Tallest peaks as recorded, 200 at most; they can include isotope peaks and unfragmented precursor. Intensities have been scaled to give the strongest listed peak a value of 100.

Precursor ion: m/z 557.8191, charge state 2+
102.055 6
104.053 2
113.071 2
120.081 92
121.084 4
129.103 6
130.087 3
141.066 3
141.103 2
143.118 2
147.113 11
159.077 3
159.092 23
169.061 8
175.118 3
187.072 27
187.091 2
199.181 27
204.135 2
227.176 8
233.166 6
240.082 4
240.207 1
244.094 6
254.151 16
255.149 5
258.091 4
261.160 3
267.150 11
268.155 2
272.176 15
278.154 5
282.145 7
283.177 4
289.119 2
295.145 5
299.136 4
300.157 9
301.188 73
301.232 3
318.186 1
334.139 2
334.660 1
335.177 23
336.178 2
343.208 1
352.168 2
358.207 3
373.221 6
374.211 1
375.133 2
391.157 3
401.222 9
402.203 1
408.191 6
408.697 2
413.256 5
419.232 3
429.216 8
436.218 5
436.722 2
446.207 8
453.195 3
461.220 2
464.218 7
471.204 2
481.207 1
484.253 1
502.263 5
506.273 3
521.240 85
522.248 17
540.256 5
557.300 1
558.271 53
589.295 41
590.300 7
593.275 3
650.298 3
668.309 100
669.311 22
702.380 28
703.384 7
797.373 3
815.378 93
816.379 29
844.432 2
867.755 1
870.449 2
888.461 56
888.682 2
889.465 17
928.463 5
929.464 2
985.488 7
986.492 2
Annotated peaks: 175.118 y1 +R, 373.221 y3 +TP, 502.263 y4 +E, 589.295 y5 +S, 702.380 y6 +L, 888.461 y7 +W, 227.176 b2 +LI, 413.256 b3 +W, 255.149 y2-NH3, 484.253 y4-H2O, 870.449 y7-H2O, 436.218 y7-NH3²⁺, 199.181 a2, 102.055 imm E, 159.092 imm W, 436.722 y7-NH3²⁺ isotope, 590.300 y5 isotope, 703.384 y6 isotope, 889.465 y7 isotope
Leading candidate: LIWLSETPR, probability 99%
Precursor mass error: +4.8 ppm
Matched intensity: 22%
Bond coverage: 6 of 8
From protein: Acyl-[acyl-carrier-protein]--UDP-N-acetylglucosamine O-acyltransferase (lpxA, Q729I3)
Organism: Nitratidesulfovibrio vulgaris
Observed mass: 1113.624 Da
Likely co-fragmented peptide: EGIFFGEGMK [z=2] - 147.113 y1, 187.072 b2, 278.154 y2, 300.157 b3, 335.177 y3, 464.218 y4, 521.240 y5, 668.309 y6, 815.378 y7, 928.463 y8, 985.488 y9

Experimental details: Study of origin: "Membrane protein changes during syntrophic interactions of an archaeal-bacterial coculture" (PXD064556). Species listed for the study: Nitratidesulfovibrio vulgaris str. Hildenborough and Methanococcus maripaludis S2. The sample: material: whole cells; medium: CCMA medium, anaerobic, 37 °C; time: stationary phase. The proteins were cleaved with trypsin. The peptide ions were fragmented by HCD; the mass spectrometer was Orbitrap Exploris 480.